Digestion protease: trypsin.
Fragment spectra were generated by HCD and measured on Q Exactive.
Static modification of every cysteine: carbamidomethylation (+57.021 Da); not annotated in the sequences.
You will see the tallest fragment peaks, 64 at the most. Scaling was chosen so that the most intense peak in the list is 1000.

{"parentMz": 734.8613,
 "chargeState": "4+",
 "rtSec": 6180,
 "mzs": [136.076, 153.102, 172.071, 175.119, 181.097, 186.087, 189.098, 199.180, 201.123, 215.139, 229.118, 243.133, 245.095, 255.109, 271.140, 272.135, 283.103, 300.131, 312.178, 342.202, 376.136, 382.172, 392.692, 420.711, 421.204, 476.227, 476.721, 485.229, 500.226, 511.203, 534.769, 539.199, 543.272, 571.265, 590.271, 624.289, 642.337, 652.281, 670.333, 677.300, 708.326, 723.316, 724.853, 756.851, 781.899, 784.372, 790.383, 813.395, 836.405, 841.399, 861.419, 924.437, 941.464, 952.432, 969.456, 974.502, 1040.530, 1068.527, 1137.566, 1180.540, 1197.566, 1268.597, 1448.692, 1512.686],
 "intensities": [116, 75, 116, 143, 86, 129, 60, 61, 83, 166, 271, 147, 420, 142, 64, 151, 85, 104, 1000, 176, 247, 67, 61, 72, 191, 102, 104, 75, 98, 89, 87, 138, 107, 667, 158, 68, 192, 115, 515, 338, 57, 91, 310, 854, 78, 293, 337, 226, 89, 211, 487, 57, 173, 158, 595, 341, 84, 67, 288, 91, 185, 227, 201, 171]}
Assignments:
  312.178 y2
  756.851 y12 2+
  571.265 b5
  670.333 b6
  861.419 y7
  245.095 internal PM[+15.9949]
  974.502 y8
  677.300 y5
  790.383 y6
  724.853 y12-CH4SO 2+
  1137.566 y9
  229.118 internal VE
  376.136 internal PM[+15.9949]M
  1268.597 y10
  813.395 y13 2+
  1448.692 y12-CH4SO
  642.337 a6
  342.202 internal VEI
  1512.686 y12
  215.139 internal EI-CO
  590.271 y4
  272.135 b2
  243.133 internal EI
  175.119 y1
  255.109 b2-NH3
  539.199 internal PM[+15.9949]MY
  136.076 Y immonium
  652.281 internal PM[+15.9949]MYL
  543.272 a5
  500.226 b4
  723.316 internal PM[+15.9949]MYLA
  201.123 internal LS
  708.326 y11 2+
Leading candidate: DRPMAVDGKVEILPM[+15.9949]MYLALSYDHR - toss-up, 55%; else DRPMAVDGKVEILPMM[+15.9949]YLALSYDHR - long shot, 35%
The doubt is over which residue is modified.
Observed mass: 2935.416 Da